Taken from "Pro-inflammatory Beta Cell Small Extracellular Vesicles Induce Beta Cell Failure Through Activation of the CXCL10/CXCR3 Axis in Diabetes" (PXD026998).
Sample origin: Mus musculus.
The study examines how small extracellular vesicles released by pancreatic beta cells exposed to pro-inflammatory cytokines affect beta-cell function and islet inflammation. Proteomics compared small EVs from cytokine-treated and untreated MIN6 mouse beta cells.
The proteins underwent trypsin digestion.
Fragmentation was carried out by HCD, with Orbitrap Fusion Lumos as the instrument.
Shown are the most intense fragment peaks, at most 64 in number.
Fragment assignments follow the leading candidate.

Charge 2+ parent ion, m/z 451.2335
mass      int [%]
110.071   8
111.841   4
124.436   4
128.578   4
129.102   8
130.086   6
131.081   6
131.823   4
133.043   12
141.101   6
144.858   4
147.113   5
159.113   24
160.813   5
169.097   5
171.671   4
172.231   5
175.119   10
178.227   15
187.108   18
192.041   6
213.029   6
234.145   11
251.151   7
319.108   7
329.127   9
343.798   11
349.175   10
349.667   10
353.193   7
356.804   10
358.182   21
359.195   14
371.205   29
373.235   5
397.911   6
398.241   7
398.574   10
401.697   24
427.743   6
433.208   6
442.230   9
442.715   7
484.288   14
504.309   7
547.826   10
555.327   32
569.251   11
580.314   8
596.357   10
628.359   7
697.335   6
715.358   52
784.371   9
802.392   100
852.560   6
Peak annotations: 802.392 -> y(7), 715.358 -> y(6), 555.327 -> y(5), 371.205 -> y(3), 159.113 -> a(2), 401.697 -> y(7)^2, 358.182 -> y(6)^2, 187.108 -> b(2), 484.288 -> y(4), 133.043 -> imm C(cam), 234.145 -> y(2), 349.175 -> y(6)-18^2, 349.667 -> y(6)-17^2, 329.127 -> b(3)-18, 784.371 -> y(7)-18, 442.230 -> prec-18^2, 110.071 -> imm H, 129.102 -> y(1)-18, 442.715 -> prec-17^2, 319.108 -> internal SC(cam)A, 353.193 -> y(3)-18, 251.151 -> internal IH, 130.086 -> y(1)-17, 169.097 -> b(2)-18, 147.113 -> y(1)
ID: VSC(cam)AIHSK
Estimated probability: 0.99
PTMs: carbamidomethylation on C3
Elemental formula: C37H64N12O12S
Precursor error: +4.1 ppm
Matched intensity: 67%
Backbone bonds with an ion: 7 of 7
Species: Mus musculus